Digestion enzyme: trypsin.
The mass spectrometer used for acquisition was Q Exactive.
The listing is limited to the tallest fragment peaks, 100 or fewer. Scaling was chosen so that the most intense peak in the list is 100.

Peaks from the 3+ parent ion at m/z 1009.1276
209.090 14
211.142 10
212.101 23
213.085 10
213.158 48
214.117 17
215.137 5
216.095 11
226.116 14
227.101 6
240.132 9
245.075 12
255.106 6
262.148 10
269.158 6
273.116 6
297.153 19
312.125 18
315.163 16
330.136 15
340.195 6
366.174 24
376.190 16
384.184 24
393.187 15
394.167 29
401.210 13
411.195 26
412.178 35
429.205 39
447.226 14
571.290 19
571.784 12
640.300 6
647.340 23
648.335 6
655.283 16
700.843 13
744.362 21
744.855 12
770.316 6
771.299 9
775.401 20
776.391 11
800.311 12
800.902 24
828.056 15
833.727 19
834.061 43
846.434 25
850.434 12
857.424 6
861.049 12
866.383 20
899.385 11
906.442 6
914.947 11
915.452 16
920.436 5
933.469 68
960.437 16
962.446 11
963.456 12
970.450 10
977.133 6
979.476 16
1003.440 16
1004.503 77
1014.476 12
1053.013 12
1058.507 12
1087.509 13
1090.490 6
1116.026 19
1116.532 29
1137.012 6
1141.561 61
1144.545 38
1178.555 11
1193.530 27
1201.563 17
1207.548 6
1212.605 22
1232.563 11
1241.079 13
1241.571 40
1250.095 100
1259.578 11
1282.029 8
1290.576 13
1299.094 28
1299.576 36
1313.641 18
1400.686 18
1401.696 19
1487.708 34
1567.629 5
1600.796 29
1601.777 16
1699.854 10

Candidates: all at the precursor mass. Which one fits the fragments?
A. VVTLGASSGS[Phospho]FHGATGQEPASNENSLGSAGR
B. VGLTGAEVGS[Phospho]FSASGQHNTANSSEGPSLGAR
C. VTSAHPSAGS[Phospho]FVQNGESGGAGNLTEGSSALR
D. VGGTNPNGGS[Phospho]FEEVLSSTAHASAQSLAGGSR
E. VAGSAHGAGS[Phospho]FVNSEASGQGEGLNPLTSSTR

Answer: D

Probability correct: 99%
Fragment ions:
| m/z | ion |
|---|---|
| 212.101 | internal-NP |
| 213.158 | internal-VL |
| 214.117 | b3 |
| 216.095 | internal-TN |
| 255.106 | internal-GTN-H2O |
| 262.148 | y2 |
| 273.116 | internal-GTN |
| 297.153 | b4-H2O |
| 315.163 | b4 |
| 330.136 | internal-GGTN |
| 376.190 | y4 |
| 401.210 | a5 |
| 411.195 | b5-H2O |
| 412.178 | b5-NH3 |
| 429.205 | b5 |
| 447.226 | y5 |
| 571.290 | y12++ |
| 640.300 | b7 |
| 647.340 | y7 |
| 700.843 | y15++ |
| 744.362 | y16++ |
| 775.401 | y8 |
| 800.902 | y17++ |
| 846.434 | y9 |
| 850.434 | y18++ |
| 906.442 | y19-NH3++ |
| 914.947 | y19++ |
| 915.452 | y10-H2O |
| 933.469 | y10 |
| 962.446 | b20-H3PO4++ |
| 979.476 | y20++ |
| 1003.440 | precursor-NH3+++ |
| 1004.503 | y11 |
| 1053.013 | y21++ |
| 1087.509 | y22-H3PO4++ |
| 1116.026 | y23-H3PO4++ |
| 1116.532 | y23-H3PO4++ 13C |
| 1141.561 | y12 |
| 1144.545 | y24-H3PO4++ |
| 1193.530 | y24++ |
| 1201.563 | y25-H3PO4++ |
| 1212.605 | y13 |
| 1241.079 | b26-H3PO4++ |
| 1250.095 | y26-H3PO4++ |
| 1290.576 | y26-NH3++ |
| 1299.094 | y26++ |
| 1313.641 | y14 |
| 1400.686 | y15 |
| 1401.696 | y15 13C |
| 1487.708 | y16 |
| 1600.796 | y17 |
| 1699.854 | y18 |